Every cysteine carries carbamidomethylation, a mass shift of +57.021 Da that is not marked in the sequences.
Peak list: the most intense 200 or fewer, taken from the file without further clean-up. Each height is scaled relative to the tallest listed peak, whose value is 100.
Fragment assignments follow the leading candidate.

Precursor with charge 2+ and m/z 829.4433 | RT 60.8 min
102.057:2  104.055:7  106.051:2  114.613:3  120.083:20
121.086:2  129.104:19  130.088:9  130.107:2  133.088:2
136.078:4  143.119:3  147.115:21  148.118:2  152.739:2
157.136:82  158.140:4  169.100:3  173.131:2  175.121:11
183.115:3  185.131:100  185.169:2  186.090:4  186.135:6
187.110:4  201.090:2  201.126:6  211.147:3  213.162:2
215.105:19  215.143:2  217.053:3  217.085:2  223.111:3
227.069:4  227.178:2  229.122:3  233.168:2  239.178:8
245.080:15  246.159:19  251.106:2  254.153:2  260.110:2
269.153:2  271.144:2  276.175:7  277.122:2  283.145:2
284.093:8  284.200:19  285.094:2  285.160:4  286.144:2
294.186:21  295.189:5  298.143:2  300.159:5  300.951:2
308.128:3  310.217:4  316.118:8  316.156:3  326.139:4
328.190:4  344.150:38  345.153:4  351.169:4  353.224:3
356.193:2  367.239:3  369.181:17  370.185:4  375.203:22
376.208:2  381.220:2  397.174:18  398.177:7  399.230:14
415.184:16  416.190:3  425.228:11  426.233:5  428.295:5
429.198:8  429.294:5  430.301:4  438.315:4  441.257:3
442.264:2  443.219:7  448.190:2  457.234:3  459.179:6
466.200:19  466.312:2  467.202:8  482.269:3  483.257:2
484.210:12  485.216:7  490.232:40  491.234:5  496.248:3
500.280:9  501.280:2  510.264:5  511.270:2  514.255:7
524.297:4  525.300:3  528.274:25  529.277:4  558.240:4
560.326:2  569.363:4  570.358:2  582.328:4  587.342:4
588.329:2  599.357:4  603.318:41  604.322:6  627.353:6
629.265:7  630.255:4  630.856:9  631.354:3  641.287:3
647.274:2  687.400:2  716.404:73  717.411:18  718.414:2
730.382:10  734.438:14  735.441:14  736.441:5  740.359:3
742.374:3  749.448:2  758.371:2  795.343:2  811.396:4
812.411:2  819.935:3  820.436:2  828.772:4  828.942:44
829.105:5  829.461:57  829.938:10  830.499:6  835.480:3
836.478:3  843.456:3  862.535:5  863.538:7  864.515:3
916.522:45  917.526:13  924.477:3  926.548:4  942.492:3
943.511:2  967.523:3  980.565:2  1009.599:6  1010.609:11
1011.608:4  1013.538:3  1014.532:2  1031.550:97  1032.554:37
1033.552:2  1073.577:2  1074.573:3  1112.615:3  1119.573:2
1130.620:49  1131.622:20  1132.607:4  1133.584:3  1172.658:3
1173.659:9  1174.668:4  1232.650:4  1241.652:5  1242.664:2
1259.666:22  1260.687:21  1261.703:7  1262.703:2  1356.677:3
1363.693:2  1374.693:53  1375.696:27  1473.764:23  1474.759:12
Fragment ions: 175.12: y_1 +R, 246.16: y_2 +A, 375.20: y_3 +E, 490.23: y_4 +D, 603.32: y_5 +I, 716.40: y_6 +L, 916.52: y_8 +SI, 1031.55: y_9 +D, 1130.62: y_10 +V, 1259.67: y_11 +E, 1374.69: y_12 +D, 1473.76: y_13 +V, 185.13: b_2 +AI, 284.20: b_3 +V, 399.23: b_4 +D, 528.27: b_5 +E, 742.37: b_7 +VD, 942.49: b_9 +SI, 1013.54: y_9-H2O, 1112.62: y_10-H2O, 1241.65: y_11-H2O, 1356.68: y_12-H2O, 381.22: b_4-H2O, 510.26: b_5-H2O, 811.40: b_8-H2O, 924.48: b_9-H2O, 157.14: a_2, 500.28: a_5, 173.13: int SI-CO, 183.12: int SI-H2O, 185.17: int IV-CO, 187.11: int VD-CO, 201.09: int EA, 201.13: int SI, 213.16: int IV, 215.11: int VD, 217.09: int DE-CO, 227.07: int DE-H2O, 227.18: int IL, 229.12: int EV, 245.08: int DE, 298.14: int DSI-H2O, 316.12: int DEA, 316.16: int DSI, 326.14: int VDE-H2O, 328.19: int IVD, 344.15: int VDE, 443.22: int VDEV, 457.23: int IVDE, 459.18: int DEVD, 102.06: imm. E, 158.14: a_2 iso1, 186.14: b_2 iso1, 345.15: int VDE iso1, 376.21: y_3 iso1, 491.23: y_4 iso1, 501.28: a_5 iso1, 511.27: b_5-H2O iso1, 529.28: b_5 iso1, 604.32: y_5 iso1, 717.41: y_6 iso1, 718.41: y_6 iso2, 917.53: y_8 iso1, 1032.55: y_9 iso1, 1033.55: y_9 iso2, 1131.62: y_10 iso1, 1242.66: y_11-H2O iso1, 1375.70: y_12 iso1, 1474.76: y_13 iso1
Leading candidate: AIVDEVDSILIDEAR
Certainty: near certain, 99%
Not ruled out: none in contention
Modified residues: none
Chemical formula: C71H120N18O27
Monoisotopic mass: 1656.8570 Da
Matched intensity: 58%
Backbone bonds with an ion: 12 of 14
Termini: one end was not made by the enzyme

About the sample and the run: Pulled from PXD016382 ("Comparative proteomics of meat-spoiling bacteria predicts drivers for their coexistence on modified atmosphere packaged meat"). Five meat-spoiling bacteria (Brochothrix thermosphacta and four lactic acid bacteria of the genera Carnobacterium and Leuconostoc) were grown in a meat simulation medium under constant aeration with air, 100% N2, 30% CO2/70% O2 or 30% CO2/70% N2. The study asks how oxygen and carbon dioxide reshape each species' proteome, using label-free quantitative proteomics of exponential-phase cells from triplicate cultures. Conditions of this sample: material: bacterial cells; medium: meat simulation medium; time: exponential growth phase. Digested with trypsin. Tandem mass spectra were obtained on Q Exactive HF-X by means of HCD fragmentation.